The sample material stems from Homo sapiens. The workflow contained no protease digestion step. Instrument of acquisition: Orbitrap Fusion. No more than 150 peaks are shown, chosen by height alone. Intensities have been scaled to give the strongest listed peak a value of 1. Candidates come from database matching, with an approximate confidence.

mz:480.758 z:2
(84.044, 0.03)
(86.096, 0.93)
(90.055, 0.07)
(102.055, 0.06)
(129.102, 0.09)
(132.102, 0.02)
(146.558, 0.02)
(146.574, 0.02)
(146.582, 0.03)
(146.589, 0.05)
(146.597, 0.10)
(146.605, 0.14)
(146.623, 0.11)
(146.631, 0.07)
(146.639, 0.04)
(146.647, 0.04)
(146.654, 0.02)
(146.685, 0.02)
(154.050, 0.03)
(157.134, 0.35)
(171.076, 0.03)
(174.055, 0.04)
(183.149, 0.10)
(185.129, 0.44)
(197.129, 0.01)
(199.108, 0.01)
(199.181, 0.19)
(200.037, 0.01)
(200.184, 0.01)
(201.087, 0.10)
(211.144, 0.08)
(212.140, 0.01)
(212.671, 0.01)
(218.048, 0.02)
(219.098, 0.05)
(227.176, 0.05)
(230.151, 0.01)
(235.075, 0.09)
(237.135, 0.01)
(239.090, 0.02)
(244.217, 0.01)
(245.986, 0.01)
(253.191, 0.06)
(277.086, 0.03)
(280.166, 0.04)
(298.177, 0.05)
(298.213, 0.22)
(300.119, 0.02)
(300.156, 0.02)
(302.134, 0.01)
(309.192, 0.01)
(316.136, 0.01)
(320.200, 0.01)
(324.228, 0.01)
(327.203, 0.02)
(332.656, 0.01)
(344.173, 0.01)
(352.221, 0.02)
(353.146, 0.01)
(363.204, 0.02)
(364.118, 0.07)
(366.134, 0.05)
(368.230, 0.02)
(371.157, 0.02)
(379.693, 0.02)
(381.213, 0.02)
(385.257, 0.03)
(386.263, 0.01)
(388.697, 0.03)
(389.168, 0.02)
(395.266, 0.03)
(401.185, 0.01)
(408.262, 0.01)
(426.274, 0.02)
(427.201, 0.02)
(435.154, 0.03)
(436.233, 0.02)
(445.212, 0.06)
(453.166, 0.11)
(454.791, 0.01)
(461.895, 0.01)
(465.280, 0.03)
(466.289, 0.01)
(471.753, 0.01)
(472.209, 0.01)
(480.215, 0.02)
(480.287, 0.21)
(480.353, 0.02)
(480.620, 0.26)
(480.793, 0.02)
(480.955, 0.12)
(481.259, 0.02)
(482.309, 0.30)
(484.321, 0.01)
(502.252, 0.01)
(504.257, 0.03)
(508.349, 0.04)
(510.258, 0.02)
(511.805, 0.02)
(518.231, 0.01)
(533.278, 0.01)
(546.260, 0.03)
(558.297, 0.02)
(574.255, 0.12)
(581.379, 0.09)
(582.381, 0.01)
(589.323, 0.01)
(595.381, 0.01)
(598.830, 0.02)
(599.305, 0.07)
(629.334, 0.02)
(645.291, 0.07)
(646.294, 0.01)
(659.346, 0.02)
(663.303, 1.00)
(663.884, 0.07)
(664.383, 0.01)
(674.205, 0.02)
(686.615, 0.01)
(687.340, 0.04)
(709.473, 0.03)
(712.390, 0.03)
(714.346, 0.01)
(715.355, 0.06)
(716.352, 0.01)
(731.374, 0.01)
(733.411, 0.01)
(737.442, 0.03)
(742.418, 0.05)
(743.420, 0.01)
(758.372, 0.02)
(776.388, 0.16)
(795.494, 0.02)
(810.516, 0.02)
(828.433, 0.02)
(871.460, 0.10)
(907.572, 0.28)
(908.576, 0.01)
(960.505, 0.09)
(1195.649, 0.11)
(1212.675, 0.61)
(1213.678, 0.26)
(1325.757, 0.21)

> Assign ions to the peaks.
y1 +A 90.06; y2 +E 219.10; y3 +M(ox) 366.13; y4 +S 453.17; y6 +PL 663.30; y7 +L 776.39; b2 +AL 185.13; b3 +L 298.21; b4 +P 395.27; b5 +L 508.35; b6 +S 595.38; b7 +M(ox) 742.42; b8 +E 871.46; y2-18 201.09; y3-64 302.13; y4-64 389.17; y4-18 435.15; y5-64 502.25; y6-64 599.31; y6-18 645.29; y7-64 712.39; y7-18 758.37; a2 157.13; a5 480.35; precursor-18^2+ 471.75; precursor 960.51; internal LP-28 183.15; internal LL-28 199.18; internal LP 211.14; internal LL 227.18; internal SM(ox) 235.08; internal M(ox)E 277.09; internal PLS-18 280.17; internal PLS 298.18; internal LLP 324.23; internal SM(ox)E 364.12; internal PLSM(ox) 445.21; internal PLSM(ox)E 574.26; immonium E-18 84.04; immonium L/I 86.10; immonium E 102.06; internal LL-28 M+1 200.18; y6-18 M+1 646.29; b7 M+1 743.42

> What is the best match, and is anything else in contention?
ALLPLSM(ox)EA
P(correct): 99%

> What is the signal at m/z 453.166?
Ion: y4. m/z: 453.166. Corresponds to the last 4 residues (SMEA), charge 1+.

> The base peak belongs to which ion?
m/z 663.303 is due to y6, that is, the last 6 residues (PLSMEA), charge 1+.